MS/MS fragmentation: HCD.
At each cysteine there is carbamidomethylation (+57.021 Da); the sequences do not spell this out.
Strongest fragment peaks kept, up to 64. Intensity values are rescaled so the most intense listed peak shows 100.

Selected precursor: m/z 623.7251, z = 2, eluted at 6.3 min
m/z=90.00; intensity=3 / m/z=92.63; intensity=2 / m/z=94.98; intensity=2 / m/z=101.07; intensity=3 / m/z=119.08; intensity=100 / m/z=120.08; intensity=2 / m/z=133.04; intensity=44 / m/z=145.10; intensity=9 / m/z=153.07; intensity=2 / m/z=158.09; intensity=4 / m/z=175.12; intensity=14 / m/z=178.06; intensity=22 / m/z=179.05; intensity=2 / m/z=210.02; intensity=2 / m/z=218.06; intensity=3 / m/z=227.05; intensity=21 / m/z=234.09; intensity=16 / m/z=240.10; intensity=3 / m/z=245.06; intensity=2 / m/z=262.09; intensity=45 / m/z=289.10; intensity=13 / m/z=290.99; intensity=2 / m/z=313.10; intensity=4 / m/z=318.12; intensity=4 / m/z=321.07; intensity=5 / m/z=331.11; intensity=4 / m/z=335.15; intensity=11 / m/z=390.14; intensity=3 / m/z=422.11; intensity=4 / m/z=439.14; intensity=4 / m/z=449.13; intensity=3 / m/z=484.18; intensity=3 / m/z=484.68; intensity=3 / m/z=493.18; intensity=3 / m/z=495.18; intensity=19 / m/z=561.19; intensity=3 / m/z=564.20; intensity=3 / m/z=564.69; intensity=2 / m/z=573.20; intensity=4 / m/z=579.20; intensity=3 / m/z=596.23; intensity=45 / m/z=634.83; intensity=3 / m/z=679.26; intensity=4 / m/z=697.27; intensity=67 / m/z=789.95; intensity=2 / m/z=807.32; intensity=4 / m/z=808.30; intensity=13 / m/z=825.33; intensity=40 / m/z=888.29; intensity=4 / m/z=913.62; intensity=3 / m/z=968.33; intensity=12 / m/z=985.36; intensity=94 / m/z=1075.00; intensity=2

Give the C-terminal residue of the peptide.
Arginine (R).

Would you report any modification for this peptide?
No, none to report.

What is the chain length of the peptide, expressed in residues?
Number of residues: 9.

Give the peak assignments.
y7 = 985.36, y5 = 697.27, b2 = 262.09, y4 = 596.23, imm C(cam) = 133.04, y6 = 825.33, y3 = 495.18, a2 = 234.09, y1 = 175.12, internal-CQ = 289.10, y6-NH3 = 808.30, y7-NH3 = 968.33, y2 = 335.15, internal-CC = 321.07, y8++ = 573.20, y5-H2O = 679.26, b3 = 422.11, y6-H2O = 807.32, y2-NH3 = 318.12, y1-NH3 = 158.09, y7-H2O++ 13C = 484.68, y7-H2O++ = 484.18, imm Q = 101.07, internal-CQT = 390.14, y4-NH3 = 579.20, y7++ = 493.18, internal-CCQ = 449.13, y8-H2O++ = 564.20

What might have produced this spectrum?
#1 TCCQTTCCR, almost certain

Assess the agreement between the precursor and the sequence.
From the calculated m/z, 623.7252, an error of -0.2 ppm follows.